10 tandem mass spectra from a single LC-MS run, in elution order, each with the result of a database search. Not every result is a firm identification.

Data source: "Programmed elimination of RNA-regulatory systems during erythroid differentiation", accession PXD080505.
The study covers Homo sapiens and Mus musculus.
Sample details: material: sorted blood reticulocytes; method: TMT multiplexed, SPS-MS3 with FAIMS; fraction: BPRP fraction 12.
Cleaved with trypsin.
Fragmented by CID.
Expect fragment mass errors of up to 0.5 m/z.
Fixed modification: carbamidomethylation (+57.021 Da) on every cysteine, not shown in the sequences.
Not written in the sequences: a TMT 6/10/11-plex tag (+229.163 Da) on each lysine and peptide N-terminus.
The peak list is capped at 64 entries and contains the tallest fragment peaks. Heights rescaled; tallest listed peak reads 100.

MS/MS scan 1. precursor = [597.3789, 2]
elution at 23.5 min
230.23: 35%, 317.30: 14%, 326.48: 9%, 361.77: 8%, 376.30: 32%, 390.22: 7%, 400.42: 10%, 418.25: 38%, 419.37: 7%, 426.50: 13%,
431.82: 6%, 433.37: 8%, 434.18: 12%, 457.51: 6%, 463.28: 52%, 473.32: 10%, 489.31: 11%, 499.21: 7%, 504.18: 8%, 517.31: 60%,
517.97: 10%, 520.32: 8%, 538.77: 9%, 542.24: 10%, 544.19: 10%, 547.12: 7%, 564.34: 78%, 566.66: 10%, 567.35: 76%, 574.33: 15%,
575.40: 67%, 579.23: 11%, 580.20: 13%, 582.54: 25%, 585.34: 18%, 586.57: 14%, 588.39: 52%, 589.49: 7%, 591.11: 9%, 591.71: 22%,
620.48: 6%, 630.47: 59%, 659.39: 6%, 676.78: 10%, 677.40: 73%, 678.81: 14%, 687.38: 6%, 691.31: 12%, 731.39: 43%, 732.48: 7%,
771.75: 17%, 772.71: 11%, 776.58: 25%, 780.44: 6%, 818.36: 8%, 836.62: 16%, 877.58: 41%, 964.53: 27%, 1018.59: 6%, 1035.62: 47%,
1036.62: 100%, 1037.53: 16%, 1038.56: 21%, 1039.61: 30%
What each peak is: 564.34 -> y3, 677.40 -> y4, 517.31 -> b3, 630.47 -> b4, 463.28 -> y2, 588.39 -> prec-H2O++, 731.39 -> b5, 877.58 -> y6, 418.25 -> b2, 376.30 -> y1, 776.58 -> y5, 317.30 -> b1, 489.31 -> a3, 818.36 -> b6, 419.37 -> b2 isotope, 499.21 -> b3-H2O, 390.22 -> a2, 732.48 -> b5 isotope, 659.39 -> y4-H2O
Candidates:
#1 STVLTSK: 99%
Calculated mass: 1192.7433 Da | Precursor error: -0.0 ppm | Measured neutral mass: 1192.743 Da

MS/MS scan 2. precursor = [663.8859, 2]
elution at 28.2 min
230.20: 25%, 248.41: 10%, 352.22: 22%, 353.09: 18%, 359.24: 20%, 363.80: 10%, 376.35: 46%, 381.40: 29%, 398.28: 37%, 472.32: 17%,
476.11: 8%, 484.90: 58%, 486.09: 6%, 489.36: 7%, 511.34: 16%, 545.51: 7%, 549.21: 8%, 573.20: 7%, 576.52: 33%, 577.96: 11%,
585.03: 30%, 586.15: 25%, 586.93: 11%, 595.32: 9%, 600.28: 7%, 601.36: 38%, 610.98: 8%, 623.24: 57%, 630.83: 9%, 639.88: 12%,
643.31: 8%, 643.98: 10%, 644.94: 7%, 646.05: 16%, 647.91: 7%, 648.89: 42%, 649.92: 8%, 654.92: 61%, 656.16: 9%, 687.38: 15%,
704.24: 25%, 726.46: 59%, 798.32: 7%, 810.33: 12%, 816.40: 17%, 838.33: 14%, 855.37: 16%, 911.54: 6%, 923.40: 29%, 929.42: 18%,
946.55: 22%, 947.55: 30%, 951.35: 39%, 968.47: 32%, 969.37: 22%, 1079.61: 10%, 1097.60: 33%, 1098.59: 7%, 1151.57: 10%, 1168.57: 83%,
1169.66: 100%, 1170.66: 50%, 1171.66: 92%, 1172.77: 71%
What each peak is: 654.92 -> prec-H2O++, 484.90 -> y6++, 623.24 -> b3, 376.35 -> y1, 951.35 -> b6, 576.52 -> y3, 968.47 -> y6, 704.24 -> y4, 969.37 -> y6 isotope, 359.24 -> b1 or y1-NH3, 472.32 -> b2, 855.37 -> y5, 687.38 -> y4-NH3, 838.33 -> b5, 595.32 -> a3, 489.36 -> y2
Candidates:
#1 ELEQSIK with a sodium ion in place of a proton (+21.982 Da) (unlocalised): 90%
Taxon: Mus musculus | Measured neutral mass: 1325.757 Da

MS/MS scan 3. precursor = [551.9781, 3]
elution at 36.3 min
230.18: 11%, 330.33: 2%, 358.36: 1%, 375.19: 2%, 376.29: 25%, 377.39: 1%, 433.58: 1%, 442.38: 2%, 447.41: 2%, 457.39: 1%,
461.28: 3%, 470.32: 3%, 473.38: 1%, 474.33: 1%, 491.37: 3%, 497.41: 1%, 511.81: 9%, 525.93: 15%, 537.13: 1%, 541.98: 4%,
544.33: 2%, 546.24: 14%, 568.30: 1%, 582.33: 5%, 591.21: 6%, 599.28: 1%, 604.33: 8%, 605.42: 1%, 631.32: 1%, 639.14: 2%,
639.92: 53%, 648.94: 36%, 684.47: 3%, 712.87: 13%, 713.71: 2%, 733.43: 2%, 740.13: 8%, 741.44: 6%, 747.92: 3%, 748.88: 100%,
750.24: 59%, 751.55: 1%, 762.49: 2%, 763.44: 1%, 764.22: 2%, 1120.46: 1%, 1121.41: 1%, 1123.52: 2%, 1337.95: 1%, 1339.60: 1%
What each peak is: 639.92 -> b10++, 648.94 -> y9++, 376.29 -> y1, 525.93 -> b8++, 546.24 -> prec-H2O+++, 604.33 -> y3, 582.33 -> b9++, 491.37 -> y2, 684.47 -> y10++, 442.38 -> y5++, 605.42 -> y3 isotope, 377.39 -> y1 isotope
Candidates:
#1 GAVSVQQELDK and a sodium ion in place of a proton (+21.982 Da), position not fixed by the fragments: 90%
Taxon: Mus musculus | Measured neutral mass: 1652.912 Da

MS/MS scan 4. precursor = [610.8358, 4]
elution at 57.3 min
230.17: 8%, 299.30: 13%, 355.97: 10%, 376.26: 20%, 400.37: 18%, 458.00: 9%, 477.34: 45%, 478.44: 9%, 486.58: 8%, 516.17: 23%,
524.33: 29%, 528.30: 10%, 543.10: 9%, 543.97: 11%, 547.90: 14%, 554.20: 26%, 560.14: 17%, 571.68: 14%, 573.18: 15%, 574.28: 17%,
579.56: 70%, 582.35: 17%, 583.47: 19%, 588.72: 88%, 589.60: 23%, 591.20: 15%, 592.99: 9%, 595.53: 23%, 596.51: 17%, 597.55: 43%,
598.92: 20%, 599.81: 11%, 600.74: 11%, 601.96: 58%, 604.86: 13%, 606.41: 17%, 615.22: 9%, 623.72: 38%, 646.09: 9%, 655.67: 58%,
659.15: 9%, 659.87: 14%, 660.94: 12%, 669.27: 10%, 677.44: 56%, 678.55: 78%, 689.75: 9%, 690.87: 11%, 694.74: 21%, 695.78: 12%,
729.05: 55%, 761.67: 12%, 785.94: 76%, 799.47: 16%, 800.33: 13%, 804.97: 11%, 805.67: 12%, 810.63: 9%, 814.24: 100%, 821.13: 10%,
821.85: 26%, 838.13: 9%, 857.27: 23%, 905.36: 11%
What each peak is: no assignments
Candidates: unidentified
Measured neutral mass: 2439.314 Da

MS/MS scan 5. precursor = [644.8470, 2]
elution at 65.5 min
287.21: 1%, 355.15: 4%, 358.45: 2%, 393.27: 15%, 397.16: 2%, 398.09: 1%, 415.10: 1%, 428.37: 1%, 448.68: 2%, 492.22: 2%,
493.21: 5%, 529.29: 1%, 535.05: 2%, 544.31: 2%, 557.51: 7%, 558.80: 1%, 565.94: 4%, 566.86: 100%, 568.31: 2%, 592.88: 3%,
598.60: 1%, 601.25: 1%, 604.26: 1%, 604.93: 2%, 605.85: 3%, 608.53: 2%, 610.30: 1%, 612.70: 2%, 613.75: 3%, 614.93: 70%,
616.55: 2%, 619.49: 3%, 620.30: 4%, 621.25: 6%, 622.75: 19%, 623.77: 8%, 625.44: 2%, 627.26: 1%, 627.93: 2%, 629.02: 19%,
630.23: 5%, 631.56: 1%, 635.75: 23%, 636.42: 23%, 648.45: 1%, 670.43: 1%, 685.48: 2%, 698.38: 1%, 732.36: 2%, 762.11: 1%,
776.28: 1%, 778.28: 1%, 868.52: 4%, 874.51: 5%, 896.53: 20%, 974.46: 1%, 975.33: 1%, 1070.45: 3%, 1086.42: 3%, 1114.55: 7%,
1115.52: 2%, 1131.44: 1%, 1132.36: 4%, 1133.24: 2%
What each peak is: 635.75 -> prec-H2O++, 896.53 -> b6, 393.27 -> y3, 1114.55 -> b8, 868.52 -> a6, 544.31 -> y4, 1115.52 -> b8 isotope
Candidates:
#1 GFTIPEAFR and a sodium ion in place of a proton (+21.982 Da), position not fixed by the fragments: 90%
Measured neutral mass: 1287.679 Da

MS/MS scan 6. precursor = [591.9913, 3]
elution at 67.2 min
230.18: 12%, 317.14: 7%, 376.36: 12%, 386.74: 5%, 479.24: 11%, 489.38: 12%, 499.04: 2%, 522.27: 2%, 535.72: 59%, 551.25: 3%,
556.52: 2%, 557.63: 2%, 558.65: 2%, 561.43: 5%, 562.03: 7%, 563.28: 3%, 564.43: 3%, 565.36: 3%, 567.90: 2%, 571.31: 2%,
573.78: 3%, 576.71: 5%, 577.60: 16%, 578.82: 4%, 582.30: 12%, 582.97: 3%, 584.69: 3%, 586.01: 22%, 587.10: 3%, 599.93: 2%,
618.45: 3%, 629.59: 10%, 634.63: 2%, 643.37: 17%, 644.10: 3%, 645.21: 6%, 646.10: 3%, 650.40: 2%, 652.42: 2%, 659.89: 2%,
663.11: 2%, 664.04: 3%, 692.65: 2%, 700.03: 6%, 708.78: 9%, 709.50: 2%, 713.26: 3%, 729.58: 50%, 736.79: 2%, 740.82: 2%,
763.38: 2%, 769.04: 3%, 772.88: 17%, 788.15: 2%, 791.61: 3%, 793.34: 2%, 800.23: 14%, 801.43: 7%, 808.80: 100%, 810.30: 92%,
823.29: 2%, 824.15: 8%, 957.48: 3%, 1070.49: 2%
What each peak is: no assignments
Candidates: none found
Measured neutral mass: 1772.952 Da

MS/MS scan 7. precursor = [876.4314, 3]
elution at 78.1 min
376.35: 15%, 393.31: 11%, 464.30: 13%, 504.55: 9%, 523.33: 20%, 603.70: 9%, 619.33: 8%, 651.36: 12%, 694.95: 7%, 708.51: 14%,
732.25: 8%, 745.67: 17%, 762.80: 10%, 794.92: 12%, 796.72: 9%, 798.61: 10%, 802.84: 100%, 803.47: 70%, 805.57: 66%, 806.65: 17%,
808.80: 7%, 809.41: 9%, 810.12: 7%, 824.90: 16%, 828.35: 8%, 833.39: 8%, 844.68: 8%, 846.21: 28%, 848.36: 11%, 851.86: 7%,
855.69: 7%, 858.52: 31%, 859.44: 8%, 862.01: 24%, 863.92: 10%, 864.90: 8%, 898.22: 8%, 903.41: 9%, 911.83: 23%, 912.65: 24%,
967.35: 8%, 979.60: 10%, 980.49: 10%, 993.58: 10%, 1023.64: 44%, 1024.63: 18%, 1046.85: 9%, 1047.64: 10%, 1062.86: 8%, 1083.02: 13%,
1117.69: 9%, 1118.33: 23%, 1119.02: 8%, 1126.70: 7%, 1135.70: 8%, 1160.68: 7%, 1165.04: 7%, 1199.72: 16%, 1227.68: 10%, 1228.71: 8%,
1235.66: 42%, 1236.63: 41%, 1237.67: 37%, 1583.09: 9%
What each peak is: no assignments
Candidates: no peptide assigned
Measured neutral mass: 2626.272 Da

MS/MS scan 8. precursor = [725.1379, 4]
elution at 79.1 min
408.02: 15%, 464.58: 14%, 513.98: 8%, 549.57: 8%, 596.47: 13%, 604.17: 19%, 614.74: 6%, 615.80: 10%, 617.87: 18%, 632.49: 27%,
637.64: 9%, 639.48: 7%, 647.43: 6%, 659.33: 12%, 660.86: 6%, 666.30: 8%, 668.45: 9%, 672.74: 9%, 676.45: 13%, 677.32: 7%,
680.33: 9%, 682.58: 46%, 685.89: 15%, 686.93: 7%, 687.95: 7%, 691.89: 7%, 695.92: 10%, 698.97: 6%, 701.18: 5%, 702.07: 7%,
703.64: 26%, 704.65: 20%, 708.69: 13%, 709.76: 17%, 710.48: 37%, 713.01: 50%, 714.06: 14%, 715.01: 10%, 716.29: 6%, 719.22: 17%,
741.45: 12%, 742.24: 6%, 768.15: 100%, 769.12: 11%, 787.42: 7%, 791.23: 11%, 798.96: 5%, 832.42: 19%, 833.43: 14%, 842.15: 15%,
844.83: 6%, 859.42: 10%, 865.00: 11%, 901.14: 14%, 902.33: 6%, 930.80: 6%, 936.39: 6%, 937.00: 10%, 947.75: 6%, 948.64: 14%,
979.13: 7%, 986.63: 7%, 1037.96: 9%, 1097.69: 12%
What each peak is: no assignments
Candidates: none found
Measured neutral mass: 2896.522 Da

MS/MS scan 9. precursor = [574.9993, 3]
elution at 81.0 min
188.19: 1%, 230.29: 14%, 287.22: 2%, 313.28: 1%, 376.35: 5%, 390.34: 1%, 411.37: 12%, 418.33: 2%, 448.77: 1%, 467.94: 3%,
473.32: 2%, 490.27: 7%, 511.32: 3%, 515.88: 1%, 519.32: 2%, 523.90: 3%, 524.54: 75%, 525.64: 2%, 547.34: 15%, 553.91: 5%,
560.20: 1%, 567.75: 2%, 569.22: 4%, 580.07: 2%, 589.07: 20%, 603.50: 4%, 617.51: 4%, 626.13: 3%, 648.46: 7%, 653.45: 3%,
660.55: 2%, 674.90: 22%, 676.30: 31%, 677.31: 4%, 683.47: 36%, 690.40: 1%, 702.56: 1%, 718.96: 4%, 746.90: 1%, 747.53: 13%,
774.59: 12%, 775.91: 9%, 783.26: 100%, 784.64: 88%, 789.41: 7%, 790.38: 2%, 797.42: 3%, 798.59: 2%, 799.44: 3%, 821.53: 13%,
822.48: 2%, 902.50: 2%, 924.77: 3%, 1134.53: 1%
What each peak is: no assignments
Candidates: no reliable match
Measured neutral mass: 1721.976 Da

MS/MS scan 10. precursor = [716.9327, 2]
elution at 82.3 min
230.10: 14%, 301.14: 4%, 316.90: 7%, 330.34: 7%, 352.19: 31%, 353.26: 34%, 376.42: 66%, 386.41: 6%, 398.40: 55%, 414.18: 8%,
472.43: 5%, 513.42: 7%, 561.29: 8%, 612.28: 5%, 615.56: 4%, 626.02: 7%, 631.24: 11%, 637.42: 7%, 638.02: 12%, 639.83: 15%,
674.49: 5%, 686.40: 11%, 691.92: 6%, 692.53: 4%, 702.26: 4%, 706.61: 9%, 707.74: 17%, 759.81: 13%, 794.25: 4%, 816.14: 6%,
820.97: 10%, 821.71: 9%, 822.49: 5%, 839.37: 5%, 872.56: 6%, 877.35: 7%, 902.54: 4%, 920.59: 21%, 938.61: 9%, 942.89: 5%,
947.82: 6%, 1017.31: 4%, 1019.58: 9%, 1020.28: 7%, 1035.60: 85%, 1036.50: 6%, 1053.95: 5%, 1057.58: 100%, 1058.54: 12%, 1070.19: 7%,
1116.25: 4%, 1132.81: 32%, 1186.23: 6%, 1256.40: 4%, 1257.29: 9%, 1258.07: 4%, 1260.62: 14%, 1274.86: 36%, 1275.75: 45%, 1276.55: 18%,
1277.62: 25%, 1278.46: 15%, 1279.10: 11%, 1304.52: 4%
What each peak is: 1057.58 -> b7, 376.42 -> y1, 1132.81 -> y7, 920.59 -> b6, 1058.54 -> b7 isotope, 1019.58 -> y6, 821.71 -> b5, 561.29 -> b3, 414.18 -> b2, 513.42 -> y2, 386.41 -> a2, 872.56 -> y5, 674.49 -> b4, 612.28 -> y3, 301.14 -> b1, 902.54 -> b6-H2O
Candidates:
#1 AIFLFVDK with a sodium ion in place of a proton (+21.982 Da) (unlocalised): 90%
Taxon: Homo sapiens | Measured neutral mass: 1431.851 Da